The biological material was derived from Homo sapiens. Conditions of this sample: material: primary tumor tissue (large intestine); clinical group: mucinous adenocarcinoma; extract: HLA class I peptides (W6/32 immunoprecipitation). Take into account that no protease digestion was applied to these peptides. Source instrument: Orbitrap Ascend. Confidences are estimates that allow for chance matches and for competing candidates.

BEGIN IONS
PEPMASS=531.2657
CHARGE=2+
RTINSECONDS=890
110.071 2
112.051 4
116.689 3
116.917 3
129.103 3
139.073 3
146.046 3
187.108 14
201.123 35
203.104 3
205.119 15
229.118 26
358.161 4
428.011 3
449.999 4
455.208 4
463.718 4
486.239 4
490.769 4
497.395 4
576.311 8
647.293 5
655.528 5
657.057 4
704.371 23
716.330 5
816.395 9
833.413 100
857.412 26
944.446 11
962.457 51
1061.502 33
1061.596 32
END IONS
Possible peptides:
* VEEQRSQSV	almost certain
Elemental formula: C42H72N14O18; Calculated monoisotopic mass: 1060.5149 Da; Matched intensity: 69%; Cleavages seen: 6 of 8; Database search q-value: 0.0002; Species: Homo sapiens; Order taken from the database: R5-Q7
Fragment annotation: 187.108 (y2-H2O); 201.123 (a2); 205.119 (y2); 229.118 (b2); 358.161 (b3); 463.718 (b8-H2O²⁺); 576.311 (y5); 704.371 (y6); 833.413 (y7); 857.412 (b7); 944.446 (b8); 962.457 (y8)